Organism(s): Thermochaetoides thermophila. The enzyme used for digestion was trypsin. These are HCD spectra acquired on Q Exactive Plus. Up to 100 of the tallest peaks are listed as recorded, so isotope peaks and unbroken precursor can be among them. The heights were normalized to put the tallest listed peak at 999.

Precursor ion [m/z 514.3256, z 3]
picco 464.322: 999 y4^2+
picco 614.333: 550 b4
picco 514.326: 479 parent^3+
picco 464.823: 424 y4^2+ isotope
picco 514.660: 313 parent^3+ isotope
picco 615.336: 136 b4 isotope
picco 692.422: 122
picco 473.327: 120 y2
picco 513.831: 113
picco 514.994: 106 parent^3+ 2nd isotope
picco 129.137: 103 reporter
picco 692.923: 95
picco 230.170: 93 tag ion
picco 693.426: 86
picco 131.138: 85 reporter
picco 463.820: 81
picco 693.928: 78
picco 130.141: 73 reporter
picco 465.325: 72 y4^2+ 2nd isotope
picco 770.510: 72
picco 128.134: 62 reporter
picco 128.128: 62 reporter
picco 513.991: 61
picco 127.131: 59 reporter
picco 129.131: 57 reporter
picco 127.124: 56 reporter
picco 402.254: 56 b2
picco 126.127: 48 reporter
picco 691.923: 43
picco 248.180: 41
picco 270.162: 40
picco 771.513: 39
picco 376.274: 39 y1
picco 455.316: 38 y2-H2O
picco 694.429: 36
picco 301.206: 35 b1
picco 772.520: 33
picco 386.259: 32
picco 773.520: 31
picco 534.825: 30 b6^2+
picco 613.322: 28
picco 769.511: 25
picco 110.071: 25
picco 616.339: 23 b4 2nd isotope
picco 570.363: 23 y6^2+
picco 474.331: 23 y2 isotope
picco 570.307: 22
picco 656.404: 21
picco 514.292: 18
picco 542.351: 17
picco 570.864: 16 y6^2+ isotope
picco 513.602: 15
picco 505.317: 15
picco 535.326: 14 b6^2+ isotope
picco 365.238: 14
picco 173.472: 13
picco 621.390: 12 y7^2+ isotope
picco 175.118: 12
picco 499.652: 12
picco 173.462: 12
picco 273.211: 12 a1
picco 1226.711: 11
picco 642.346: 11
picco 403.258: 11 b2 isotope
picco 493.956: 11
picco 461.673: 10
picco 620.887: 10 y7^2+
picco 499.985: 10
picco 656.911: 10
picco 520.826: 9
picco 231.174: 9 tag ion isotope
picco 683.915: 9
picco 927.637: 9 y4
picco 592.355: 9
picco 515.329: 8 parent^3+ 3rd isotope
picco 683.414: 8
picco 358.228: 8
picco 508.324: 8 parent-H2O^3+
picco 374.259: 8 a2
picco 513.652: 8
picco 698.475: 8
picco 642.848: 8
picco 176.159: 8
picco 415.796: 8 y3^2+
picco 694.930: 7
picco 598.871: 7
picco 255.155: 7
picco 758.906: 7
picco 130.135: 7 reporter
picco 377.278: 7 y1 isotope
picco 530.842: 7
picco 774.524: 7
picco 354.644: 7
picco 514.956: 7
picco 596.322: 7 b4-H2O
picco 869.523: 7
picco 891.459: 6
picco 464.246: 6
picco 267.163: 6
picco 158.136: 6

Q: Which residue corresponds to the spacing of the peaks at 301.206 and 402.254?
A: Delta = 101.048; match: threonine (T) (residue mass 101.048).

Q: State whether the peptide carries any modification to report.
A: Yes, report a TMT 6/10/11-plex tag on the N-terminus, a TMT 6/10/11-plex tag on K6 and a TMT 6/10/11-plex tag on K8.

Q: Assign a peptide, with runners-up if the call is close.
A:
#1 [TMT6plex]-ATPDPK[TMT6plex]PK[TMT6plex]: 99%

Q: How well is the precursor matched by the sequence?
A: A theoretical m/z of 514.3270 puts the error at -2.8 ppm.